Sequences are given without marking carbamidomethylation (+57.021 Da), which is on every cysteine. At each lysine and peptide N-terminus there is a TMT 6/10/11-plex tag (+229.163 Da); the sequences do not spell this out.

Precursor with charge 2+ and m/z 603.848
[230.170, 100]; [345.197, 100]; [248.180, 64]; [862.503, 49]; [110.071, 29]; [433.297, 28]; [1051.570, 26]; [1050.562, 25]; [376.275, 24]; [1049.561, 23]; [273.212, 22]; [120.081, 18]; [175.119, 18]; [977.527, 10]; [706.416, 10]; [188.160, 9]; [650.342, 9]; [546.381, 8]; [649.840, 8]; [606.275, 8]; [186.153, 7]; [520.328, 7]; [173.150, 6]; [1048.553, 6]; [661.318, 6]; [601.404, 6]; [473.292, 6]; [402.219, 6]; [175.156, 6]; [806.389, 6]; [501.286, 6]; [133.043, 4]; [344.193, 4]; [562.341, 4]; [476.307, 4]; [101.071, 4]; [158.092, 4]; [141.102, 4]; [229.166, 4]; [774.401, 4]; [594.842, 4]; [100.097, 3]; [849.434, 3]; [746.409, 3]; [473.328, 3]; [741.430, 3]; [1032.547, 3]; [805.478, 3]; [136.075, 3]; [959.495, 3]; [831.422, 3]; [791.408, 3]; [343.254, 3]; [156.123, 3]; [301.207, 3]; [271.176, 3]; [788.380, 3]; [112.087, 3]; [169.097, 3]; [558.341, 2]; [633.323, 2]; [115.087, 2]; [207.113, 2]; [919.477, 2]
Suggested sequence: DGVCLGK
Est. probability: 99%
Mods: only the fixed ones; Explained intensity: 48%; Cleavages seen: 6 of 6; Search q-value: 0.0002; Protein match: Desmocollin 1 (DSC2, A0A669D6H6); Residues: 654-660; Organism: Oreochromis niloticus
Fragment ions:
imm(C(cam)): 133.043
intact tag: 230.170
b1: 345.197
y1: 376.275
b2: 402.219
y2: 433.297
a3: 473.292
b3: 501.286
y3: 546.381
precursor-H2O^2: 594.842
a4: 633.323
b4: 661.318
y4: 706.416
a5: 746.409
b5: 774.401
y5: 805.478
b6: 831.422
y6: 862.503

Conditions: Sample organism: Oreochromis niloticus niloticus. Conditions of this sample: fraction: 10. Digestion enzyme: trypsin. Peptides were fragmented with HCD and the spectra were recorded on Q Exactive.